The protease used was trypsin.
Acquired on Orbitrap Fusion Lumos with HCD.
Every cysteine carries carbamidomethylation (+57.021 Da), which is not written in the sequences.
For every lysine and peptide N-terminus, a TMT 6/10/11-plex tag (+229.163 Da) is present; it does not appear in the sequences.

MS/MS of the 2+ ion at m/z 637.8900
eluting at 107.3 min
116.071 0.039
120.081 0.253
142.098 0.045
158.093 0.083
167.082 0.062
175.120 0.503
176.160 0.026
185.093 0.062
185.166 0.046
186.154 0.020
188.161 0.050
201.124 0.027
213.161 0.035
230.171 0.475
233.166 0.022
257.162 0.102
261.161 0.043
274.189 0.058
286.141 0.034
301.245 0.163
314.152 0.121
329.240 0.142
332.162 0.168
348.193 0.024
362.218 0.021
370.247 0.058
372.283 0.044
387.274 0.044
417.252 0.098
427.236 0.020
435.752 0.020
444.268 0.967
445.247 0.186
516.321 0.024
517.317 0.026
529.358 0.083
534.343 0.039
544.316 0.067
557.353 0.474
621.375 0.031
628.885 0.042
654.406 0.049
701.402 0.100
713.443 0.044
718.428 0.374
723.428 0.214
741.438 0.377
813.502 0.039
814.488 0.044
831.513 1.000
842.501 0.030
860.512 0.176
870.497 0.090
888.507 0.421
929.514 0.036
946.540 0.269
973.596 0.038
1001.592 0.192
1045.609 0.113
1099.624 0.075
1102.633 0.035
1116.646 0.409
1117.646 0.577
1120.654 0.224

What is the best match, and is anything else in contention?
VDIPSFLVR
Certainty: confident, 99%

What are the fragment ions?
y7+ 831.513; b2+ 444.268; y1+ 175.120; tag ion 230.171; b3+ 557.353; b6+ 888.507; b5+ 741.438; y6+ 718.428; y8+ 946.540; Imm-F 120.081; b5-H2O+ 723.428; b7+ 1001.592; int. IPSF 445.247; a6+ 860.512; int. PSF 332.162; a1+ 301.245; b1+ 329.240; int. PSF-H2O 314.152; y2-NH3+ 257.162; y6-NH3+ 701.402; b6-H2O+ 870.497; y1-NH3+ 158.093; a3+ 529.358; int. PSFLV 544.316; int. PS 185.093; int. PS-H2O 167.082; y2+ 274.189; y3-NH3+ 370.247; b4+ 654.406; int. LV-CO 185.166; y7-NH3+ 814.488; y3+ 387.274; a5+ 713.443; int. FL 261.161; precursor-H2O++ 628.885; y4+ 534.343; y7-H2O+ 813.502; a7+ 973.596; y8-NH3+ 929.514; int. LV 213.161; y5+ 621.375; y4-NH3+ 517.317; int. SFL 348.193; int. FL-CO 233.166

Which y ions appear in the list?
y1, y2, y3, y4, y5, y6, y7 and y8.

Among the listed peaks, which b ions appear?
b1, b2, b3, b4, b5, b6 and b7.

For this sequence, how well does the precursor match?
Referenced to the computed m/z of 637.8871, the error is +4.5 ppm.